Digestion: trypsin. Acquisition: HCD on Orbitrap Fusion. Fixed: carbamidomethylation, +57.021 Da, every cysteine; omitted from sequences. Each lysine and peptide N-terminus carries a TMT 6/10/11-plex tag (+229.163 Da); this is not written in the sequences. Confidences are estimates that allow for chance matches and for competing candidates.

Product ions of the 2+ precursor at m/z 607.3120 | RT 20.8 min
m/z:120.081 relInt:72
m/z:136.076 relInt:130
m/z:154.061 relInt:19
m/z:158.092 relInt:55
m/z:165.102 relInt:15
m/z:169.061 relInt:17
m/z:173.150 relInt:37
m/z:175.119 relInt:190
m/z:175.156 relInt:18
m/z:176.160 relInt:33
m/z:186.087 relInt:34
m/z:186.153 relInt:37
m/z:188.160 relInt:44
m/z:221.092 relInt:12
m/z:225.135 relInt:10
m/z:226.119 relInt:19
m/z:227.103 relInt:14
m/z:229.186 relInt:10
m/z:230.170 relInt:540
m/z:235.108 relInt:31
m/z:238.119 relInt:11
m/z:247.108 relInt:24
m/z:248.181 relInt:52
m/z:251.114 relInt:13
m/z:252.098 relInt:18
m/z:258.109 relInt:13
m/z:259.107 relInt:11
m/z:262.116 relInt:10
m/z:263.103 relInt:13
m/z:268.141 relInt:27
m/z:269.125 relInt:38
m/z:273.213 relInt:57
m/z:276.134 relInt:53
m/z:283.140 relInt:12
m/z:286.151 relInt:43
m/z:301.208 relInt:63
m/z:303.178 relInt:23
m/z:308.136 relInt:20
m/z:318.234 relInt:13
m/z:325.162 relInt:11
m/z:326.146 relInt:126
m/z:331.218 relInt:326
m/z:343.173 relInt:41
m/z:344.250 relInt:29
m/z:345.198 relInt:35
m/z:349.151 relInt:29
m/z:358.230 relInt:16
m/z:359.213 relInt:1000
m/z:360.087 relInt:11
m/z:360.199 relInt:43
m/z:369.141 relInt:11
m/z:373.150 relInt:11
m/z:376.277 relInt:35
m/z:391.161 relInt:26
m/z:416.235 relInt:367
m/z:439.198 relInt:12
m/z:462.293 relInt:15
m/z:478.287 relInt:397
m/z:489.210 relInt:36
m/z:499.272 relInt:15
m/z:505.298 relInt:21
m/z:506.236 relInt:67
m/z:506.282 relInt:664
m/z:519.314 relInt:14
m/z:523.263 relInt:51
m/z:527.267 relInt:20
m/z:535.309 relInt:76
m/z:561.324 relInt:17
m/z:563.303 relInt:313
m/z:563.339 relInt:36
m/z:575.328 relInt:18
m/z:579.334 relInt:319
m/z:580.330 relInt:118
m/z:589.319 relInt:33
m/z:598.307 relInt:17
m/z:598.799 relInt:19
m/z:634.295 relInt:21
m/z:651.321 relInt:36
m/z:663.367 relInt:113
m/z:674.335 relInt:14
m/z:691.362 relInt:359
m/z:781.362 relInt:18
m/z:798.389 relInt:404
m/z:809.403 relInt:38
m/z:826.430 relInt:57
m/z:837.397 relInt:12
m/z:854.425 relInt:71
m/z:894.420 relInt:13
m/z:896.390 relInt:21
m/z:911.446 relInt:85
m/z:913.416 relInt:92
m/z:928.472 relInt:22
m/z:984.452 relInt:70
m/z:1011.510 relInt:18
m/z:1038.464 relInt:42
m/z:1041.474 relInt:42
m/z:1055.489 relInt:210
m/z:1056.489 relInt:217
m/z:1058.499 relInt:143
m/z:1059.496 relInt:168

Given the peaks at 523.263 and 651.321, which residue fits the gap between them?
Gap: 128.058 | Match: glutamine (Q) | Residue mass: 128.059

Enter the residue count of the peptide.
Peptide length = 8 residues.

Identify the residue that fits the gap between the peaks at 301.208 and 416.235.
The gap is 115.027, which matches aspartate (D), residue mass 115.027.

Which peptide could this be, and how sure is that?
ADFQYGQR [near certain]

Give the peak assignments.
120.081 (immonium F), 136.076 (immonium Y), 158.092 (y1-NH3), 175.119 (y1), 230.170 (cleaved tag), 273.213 (a1), 286.151 (y2-NH3), 301.208 (b1), 303.178 (y2), 343.173 (y3-NH3), 349.151 (QYG internal), 360.199 (y3), 391.161 (DFQ internal), 416.235 (b2), 439.198 (FQY internal), 506.236 (y4-NH3), 523.263 (y4), 535.309 (a3), 563.303 (b3), 598.307 (parent-H2O²⁺), 598.799 (parent-NH3²⁺), 634.295 (y5-NH3), 651.321 (y5), 663.367 (a4), 674.335 (b4-NH3), 691.362 (b4), 781.362 (y6-NH3), 798.389 (y6), 826.430 (a5), 837.397 (b5-NH3), 854.425 (b5), 894.420 (b6-NH3), 896.390 (y7-NH3), 911.446 (b6), 913.416 (y7)

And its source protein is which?
Alpha/beta hydrolase domain-containing protein 17A (Abhd17a, Q5XIJ5), residues 74 to 81.

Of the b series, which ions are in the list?
b1, b2, b3, b4, b5 and b6.

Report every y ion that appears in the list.
y1, y2, y3, y4, y5, y6 and y7.

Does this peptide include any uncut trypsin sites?
No.